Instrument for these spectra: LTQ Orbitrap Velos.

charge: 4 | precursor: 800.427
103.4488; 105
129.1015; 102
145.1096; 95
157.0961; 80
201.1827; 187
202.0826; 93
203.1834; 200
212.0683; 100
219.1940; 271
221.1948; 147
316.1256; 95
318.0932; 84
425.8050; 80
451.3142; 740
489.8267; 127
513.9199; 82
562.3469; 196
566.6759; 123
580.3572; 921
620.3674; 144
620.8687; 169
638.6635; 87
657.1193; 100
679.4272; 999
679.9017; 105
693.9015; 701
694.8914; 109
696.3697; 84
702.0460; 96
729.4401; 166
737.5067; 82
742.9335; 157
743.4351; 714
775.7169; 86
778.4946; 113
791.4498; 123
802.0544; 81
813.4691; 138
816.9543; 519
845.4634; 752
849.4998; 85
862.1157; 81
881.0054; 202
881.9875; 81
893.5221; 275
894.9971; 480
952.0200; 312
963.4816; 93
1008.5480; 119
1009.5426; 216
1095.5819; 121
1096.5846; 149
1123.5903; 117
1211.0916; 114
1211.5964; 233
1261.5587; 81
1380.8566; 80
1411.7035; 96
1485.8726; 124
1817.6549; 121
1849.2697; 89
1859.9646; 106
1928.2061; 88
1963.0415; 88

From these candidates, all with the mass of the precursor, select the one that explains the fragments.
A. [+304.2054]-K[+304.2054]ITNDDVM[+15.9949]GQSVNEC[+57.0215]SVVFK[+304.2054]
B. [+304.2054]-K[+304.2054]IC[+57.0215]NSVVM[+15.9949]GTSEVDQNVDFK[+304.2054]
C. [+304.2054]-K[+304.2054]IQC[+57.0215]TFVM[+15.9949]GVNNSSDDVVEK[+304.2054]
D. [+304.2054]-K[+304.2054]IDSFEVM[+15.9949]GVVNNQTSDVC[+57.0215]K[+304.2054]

C fits best.

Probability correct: 0.99
Fragment annotation:
mz,ion
679.4272,y3
580.3572,y2
845.4634,b9^2
451.3142,y1
743.4351,b7^2
693.9015,b6^2
816.9543,b8^2
894.9971,b10^2
952.0200,b11^2
893.5221,y5
1211.5964,b16^2 iso1
562.3469,y2-H2O
620.8687,b5^2 iso1
1096.5846,y7 iso1
620.3674,b5^2
489.8267,b3^2
1485.8726,b7
1095.5819,y7
1008.5480,y6
1211.0916,b16^2
778.4946,y4
129.1015,int(GV-CO)
316.1256,int(NNS)
202.0826,int(NS)
318.0932,int(SDD)
737.5067,b1
157.0961,int(GV)
425.8050,b2^2